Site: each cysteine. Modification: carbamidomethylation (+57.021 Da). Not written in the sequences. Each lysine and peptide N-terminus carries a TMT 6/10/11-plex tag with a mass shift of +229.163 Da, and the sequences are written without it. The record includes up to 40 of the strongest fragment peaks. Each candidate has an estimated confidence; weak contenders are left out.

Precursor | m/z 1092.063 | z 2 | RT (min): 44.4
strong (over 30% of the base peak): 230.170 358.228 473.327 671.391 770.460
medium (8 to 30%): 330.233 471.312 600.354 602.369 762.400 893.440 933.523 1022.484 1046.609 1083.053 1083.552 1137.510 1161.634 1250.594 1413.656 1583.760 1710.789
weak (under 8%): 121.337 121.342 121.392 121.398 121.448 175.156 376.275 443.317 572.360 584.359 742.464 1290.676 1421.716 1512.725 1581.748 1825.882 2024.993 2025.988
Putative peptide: QIEAVYLDEMCEPK
Match confidence: 0.99
Modified residues: only the fixed ones; Bonds covered: 13 of 13; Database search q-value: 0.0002; Precursor neutral mass: 2182.111 Da; Residues the ladder does not order: none
Fragment assignments:
* 230.170 = whole tag
* 330.233 = a1
* 358.228 = b1
* 376.275 = y1
* 443.317 = a2
* 471.312 = b2
* 473.327 = y2
* 572.360 = a3
* 584.359 = y3-18
* 600.354 = b3
* 602.369 = y3
* 671.391 = b4
* 742.464 = a5
* 762.400 = y4
* 770.460 = b5
* 893.440 = y5
* 933.523 = b6
* 1022.484 = y6
* 1046.609 = b7
* 1083.053 = precursor-18^2
* 1083.552 = precursor-17^2
* 1137.510 = y7
* 1161.634 = b8
* 1250.594 = y8
* 1290.676 = b9
* 1413.656 = y9
* 1421.716 = b10
* 1512.725 = y10
* 1581.748 = b11
* 1583.760 = y11
* 1710.789 = b12
* 1825.882 = y13

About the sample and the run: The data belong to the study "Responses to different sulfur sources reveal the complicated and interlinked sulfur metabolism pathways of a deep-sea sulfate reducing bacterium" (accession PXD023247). The sample was obtained from Oceanidesulfovibrio marinus. Proteins were proteolysed with trypsin. Instrument: Q Exactive Plus (fragmentation by HCD).